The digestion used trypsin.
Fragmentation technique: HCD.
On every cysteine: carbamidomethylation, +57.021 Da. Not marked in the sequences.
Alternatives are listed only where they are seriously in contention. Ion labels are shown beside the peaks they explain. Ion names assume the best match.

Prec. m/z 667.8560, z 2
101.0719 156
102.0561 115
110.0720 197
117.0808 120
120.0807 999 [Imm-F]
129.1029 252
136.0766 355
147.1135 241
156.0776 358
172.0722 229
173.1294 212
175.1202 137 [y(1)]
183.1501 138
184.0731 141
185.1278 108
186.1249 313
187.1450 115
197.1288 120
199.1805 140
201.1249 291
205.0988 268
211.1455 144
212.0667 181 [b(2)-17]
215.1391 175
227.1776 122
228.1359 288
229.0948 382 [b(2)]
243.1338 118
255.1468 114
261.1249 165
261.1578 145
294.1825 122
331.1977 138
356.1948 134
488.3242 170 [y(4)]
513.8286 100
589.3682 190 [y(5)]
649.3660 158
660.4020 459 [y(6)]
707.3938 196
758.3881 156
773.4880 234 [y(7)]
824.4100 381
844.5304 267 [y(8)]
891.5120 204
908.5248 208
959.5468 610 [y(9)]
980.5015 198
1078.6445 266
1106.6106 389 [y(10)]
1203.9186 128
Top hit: NNFDALATLLSR
Estimated confidence: 0.99
PTMs: none; Elemental formula: C58H95N17O19; Share of listed intensity explained: 35%; Bonds covered: 8 of 11; Order taken from the database: L9-S11